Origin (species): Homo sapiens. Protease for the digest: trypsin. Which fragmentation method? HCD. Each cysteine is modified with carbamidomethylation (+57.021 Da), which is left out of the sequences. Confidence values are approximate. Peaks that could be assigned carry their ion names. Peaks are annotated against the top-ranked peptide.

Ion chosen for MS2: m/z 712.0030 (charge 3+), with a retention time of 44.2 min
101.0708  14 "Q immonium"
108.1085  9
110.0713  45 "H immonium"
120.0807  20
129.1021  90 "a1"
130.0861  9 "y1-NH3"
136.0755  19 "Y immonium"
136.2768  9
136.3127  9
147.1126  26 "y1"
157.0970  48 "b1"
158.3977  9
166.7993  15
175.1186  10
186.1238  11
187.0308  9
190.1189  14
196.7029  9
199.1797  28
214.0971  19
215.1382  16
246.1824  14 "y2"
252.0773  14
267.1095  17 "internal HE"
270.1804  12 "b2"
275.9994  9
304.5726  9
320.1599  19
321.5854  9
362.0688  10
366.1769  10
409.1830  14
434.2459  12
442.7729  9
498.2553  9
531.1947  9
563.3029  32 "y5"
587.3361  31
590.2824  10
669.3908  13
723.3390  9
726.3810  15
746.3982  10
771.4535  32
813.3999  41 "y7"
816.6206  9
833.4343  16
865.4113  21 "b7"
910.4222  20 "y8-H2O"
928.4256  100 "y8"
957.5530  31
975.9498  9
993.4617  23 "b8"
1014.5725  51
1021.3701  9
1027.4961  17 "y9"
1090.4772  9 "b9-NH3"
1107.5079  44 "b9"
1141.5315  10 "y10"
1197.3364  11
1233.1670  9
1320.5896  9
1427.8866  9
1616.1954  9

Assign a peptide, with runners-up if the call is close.
- (+43.01)-LLEAHEEQNVDSYTESVK (99%)